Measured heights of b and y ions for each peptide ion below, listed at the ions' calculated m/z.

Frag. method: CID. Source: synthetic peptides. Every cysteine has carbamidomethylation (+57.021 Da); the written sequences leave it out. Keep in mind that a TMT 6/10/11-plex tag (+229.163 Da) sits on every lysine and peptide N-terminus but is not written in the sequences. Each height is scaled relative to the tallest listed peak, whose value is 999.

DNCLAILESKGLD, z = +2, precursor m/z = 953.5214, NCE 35
345.197 <110> (b1),
459.240 <60> (b2),
587.848 <10> (y9 2+),
619.271 <140> (b3),
661.408 <100> (y4),
724.405 <20> (y11 2+),
732.355 <220> (b4),
748.440 <470> (y5),
781.427 <10> (y12 2+),
801.950 <490> (b10 2+),
803.392 <500> (b5),
830.461 <210> (b11 2+),
877.483 <260> (y6),
887.003 <999> (b12 2+),
916.476 <420> (b6),
990.567 <420> (y7),
1029.560 <230> (b7),
1103.651 <220> (y8),
1158.603 <340> (b8),
1174.688 <250> (y9),
1245.635 <60> (b9),
1287.772 <90> (y10),
1447.803 <60> (y11),
1561.846 <140> (y12),
1659.914 <20> (b11)

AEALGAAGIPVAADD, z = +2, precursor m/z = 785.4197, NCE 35
391.146 <30> (y4),
587.267 <889> (y6),
614.371 <30> (b4),
671.393 <20> (b5),
700.351 <20> (y7),
742.430 <70> (b6),
757.373 <110> (y8),
813.467 <80> (b7),
828.410 <60> (y9),
870.488 <30> (b8),
956.468 <20> (y11),
983.572 <999> (b9),
1179.693 <60> (b11),
1250.731 <10> (b12)

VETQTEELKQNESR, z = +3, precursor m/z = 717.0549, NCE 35
262.151 <372> (y2),
329.239 <128> (b1),
391.194 <23> (y3),
458.281 <256> (b2),
495.780 <35> (y6 2+),
505.237 <81> (y4),
552.322 <546> (y7 2+),
559.329 <105> (b3),
616.843 <430> (y8 2+),
633.295 <105> (y5),
681.365 <70> (y9 2+),
687.387 <151> (b4),
731.889 <46> (y10 2+),
758.935 <441> (b9 2+),
788.435 <81> (b5),
795.918 <35> (y11 2+),
822.964 <221> (b10 2+),
846.442 <337> (y12 2+),
879.986 <302> (b11 2+),
910.963 <558> (y13 2+),
917.478 <232> (b6),
944.507 <999> (b12 2+),
988.023 <593> (b13 2+),
990.553 <81> (y6),
1046.520 <232> (b7),
1103.637 <23> (y7),
1159.604 <58> (b8),
1232.680 <12> (y8),
1361.722 <35> (y9),
1462.770 <12> (y10),
1820.919 <12> (y13)

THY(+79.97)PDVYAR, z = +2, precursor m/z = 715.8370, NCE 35
246.156 <30> (y2),
331.218 <60> (b1),
409.219 <100> (y3),
462.197 <40> (b5 2+),
468.277 <60> (b2),
508.288 <999> (y4),
511.731 <50> (b6 2+),
550.732 <30> (y8 2+),
593.263 <70> (b7 2+),
623.315 <20> (y5),
628.781 <40> (b8 2+),
720.367 <50> (y6),
923.386 <629> (b5),
963.397 <60> (y7),
1022.455 <80> (b6),
1100.456 <100> (y8),
1185.518 <50> (b7),
1256.555 <90> (b8)

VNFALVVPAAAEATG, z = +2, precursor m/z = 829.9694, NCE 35
661.387 <41> (b4),
687.331 <601> (y8),
774.471 <204> (b5),
786.399 <377> (y9),
873.540 <530> (b6),
885.468 <41> (y10),
972.608 <999> (b7),
998.552 <31> (y11),
1069.661 <10> (b8),
1140.698 <31> (b9),
1211.735 <51> (b10),
1282.772 <41> (b11),
1411.815 <10> (b12)

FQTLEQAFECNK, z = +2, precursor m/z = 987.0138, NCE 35
376.276 <200> (y1),
377.239 <310> (b1),
490.319 <150> (y2),
505.297 <420> (b2),
563.282 <30> (y7 2+),
606.345 <470> (b3),
650.349 <699> (y3),
719.429 <509> (b4),
779.392 <500> (y4),
848.472 <999> (b5),
926.460 <799> (y5),
976.530 <360> (b6),
997.497 <519> (y6),
1047.567 <599> (b7),
1125.556 <649> (y7),
1194.636 <330> (b8),
1254.599 <699> (y8),
1323.678 <430> (b9),
1367.683 <370> (y9),
1468.730 <390> (y10),
1483.709 <90> (b10),
1596.789 <190> (y11),
1597.752 <220> (b11)

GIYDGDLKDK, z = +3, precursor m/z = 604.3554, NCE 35
287.192 <20> (b1),
376.276 <180> (y1),
400.276 <30> (b2),
424.784 <10> (y3 2+),
481.326 <999> (y4 2+),
491.303 <30> (y2),
563.339 <10> (b3),
567.350 <500> (y6 2+),
624.864 <20> (y7 2+),
660.882 <30> (b8 2+),
678.366 <280> (b4),
762.937 <10> (y9 2+),
850.414 <280> (b6)

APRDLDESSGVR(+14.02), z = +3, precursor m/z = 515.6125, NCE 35
189.135 <120> (y1),
260.148 <10> (y5 2+),
277.684 <60> (b3 2+),
288.203 <20> (y2),
301.207 <80> (b1),
335.198 <270> (b4 2+),
345.224 <40> (y3),
382.183 <10> (y7 2+),
391.740 <40> (b5 2+),
398.260 <20> (b2),
432.257 <90> (y4),
438.725 <20> (y8 2+),
449.253 <999> (b6 2+),
496.238 <60> (y9 2+),
519.289 <30> (y5),
557.291 <30> (b8 2+),
574.289 <10> (y10 2+),
600.807 <40> (b9 2+),
622.815 <70> (y11 2+),
629.317 <400> (b10 2+),
648.331 <549> (y6),
669.388 <20> (b4),
678.852 <390> (b11 2+),
763.358 <100> (y7),
876.442 <60> (y8),
991.469 <20> (y9),
1257.627 <20> (b10)